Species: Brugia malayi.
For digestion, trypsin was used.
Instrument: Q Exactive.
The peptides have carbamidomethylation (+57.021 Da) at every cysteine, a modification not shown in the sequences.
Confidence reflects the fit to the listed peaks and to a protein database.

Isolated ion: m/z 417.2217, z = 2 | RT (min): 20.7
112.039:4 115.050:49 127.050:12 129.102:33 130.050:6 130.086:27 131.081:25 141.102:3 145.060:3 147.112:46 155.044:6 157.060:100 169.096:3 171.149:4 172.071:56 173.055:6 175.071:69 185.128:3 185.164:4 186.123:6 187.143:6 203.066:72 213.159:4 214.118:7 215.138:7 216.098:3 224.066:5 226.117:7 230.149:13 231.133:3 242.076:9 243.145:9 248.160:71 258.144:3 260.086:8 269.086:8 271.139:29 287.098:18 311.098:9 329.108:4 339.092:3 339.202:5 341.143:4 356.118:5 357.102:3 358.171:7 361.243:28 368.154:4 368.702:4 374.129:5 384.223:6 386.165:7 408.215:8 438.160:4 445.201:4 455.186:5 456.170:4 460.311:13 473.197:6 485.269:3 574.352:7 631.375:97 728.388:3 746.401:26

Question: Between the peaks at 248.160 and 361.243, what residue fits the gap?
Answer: Measured gap 113.083 versus residue mass 113.084: a match to leucine or isoleucine (L/I).

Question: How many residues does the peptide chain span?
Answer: Peptide length = 8 residues.

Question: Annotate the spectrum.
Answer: y1 +K 147.112 | y2 +T 248.160 | y3 +I 361.243 | y4 +V 460.311 | y5 +N 574.352 | y6 +G 631.375 | y7 +D 746.401 | b2 +SD 203.066 | b3 +G 260.086 | b4 +N 374.129 | b5 +V 473.197 | y1-H2O 129.102 | y1-NH3 130.086 | y2-H2O 230.149 | y2-NH3 231.133 | y7-H2O 728.388 | b3-H2O 242.076 | b4-H2O 356.118 | b4-NH3 357.102 | b5-H2O 455.186 | b5-NH3 456.170 | a2 175.071 | a5 445.201 | p-H2O++ 408.215 | int. DG-CO 145.060 | int. GN 172.071 | int. DG 173.055 | int. VI-CO 185.164 | int. NV-CO 186.123 | int. IT-CO 187.143 | int. VI 213.159 | int. NV 214.118 | int. IT 215.138 | int. GNV 271.139 | int. DGN 287.098 | int. GNVI 384.223 | int. DGNV 386.165

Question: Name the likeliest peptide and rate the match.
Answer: SDGNVITK
Probability: 0.99

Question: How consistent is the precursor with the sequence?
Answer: theoretical_mz=417.2218; error=-0.2 ppm.